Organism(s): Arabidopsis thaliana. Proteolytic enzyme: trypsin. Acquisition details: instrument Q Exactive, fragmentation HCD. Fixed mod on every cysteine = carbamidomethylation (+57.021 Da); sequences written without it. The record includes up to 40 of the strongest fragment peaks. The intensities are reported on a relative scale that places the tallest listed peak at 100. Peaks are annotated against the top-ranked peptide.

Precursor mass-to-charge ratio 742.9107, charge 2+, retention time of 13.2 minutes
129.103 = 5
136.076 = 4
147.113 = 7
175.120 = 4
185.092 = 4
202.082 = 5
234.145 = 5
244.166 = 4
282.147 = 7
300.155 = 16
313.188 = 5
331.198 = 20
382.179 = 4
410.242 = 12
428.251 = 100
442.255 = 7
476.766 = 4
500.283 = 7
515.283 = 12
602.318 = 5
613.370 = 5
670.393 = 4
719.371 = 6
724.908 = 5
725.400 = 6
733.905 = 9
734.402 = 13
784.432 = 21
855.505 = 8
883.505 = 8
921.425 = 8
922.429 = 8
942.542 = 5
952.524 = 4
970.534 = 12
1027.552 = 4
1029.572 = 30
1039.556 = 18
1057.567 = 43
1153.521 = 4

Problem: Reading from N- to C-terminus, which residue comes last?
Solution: K, that is, lysine.

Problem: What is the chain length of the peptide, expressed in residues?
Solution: A total of 14 residues.

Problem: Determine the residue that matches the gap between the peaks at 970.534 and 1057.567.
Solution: Delta = 87.033; match: serine (S) (residue mass 87.032).

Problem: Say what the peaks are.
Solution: 147.113 [y1 +K], 234.145 [y2 +S], 331.198 [y3 +P], 428.251 [y4 +P], 515.283 [y5 +S], 602.318 [y6 +S], 500.283 [b4], 613.370 [b5 +L], 670.393 [b6 +G], 784.432 [b7 +N], 883.505 [b8 +V], 442.255 [b8^2+], 970.534 [b9 +S], 1057.567 [b10 +S], 129.103 [y1-H2O], 313.188 [y3-H2O], 410.242 [y4-H2O], 952.524 [b9-H2O], 476.766 [b9-H2O^2+], 1039.556 [b10-H2O], 855.505 [a8], 942.542 [a9], 1029.572 [a10], 733.905 [precursor-H2O^2+], 734.402 [precursor-NH3^2+], 185.092 [SP internal], 282.147 [SPP internal], 300.155 [ELG internal]

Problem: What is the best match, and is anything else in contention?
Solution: {"RITELGNVSSPPSK": "secure"}

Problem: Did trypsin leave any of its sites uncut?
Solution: Number missed: 1, directly after R1.

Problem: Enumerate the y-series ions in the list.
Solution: y1, y2, y3, y4, y5 and y6.